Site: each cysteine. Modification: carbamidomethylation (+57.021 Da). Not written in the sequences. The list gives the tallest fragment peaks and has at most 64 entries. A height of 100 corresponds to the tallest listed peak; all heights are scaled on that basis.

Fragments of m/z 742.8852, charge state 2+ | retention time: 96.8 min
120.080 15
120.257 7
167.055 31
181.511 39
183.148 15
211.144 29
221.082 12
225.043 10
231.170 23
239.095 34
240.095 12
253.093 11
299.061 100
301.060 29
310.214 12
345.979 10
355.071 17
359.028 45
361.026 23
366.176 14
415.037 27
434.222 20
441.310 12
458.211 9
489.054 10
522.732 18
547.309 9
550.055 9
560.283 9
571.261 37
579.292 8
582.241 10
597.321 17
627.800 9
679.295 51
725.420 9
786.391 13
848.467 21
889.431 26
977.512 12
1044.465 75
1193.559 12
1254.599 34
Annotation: 231.170 is y2 +VL; 441.310 is y4 +PL; 253.093 is b2 +DH; 366.176 is b3 +L; 560.283 is b5 +PP; 458.211 is b8 2+ +PEE; 1044.465 is b9 +E; 522.732 is b9 2+; 571.261 is b10 2+ +P; 1254.599 is b11 +L; 627.800 is b11 2+; 310.214 is int(PLV); 582.241 is int(PPEEE); 679.295 is int(PPPEEE)
Assignment: DHLPPPEEEPLVL (prob. 0.99)
Formula: C68H105N15O22; Share of listed intensity explained: 34%; Cleavages seen: 7 of 12; Source protein: NADH-cytochrome b5 reductase 3 (CYB5R3, P00387); Protein positions: 260-272; Species: Homo sapiens; Observed mass: 1483.756 Da; Peptide ends: one end was not made by the enzyme; Residues the ladder does not order: D1-H2, P6-E8, V12-L13

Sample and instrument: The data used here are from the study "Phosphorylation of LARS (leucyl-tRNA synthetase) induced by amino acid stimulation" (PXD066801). The sample derives from Homo sapiens. The study asks which post-translational modifications leucyl-tRNA synthetase (LARS) acquires when cells are stimulated with amino acids, linked to its lysosomal, mTORC1-activating role. FLAG-tagged LARS expressed in HEK293T cells was affinity-purified after 24 h amino acid starvation or after 1 h amino acid restimulation, and the LARS gel band was analysed for phosphorylation. The sample: strain: HEK293T; material: cells; genotype: overexpression of FLAG-tagged LARS; extract: anti-FLAG affinity purification, in-gel digest of LARS band. For digestion, trypsin was used. Data acquired on Orbitrap Eclipse.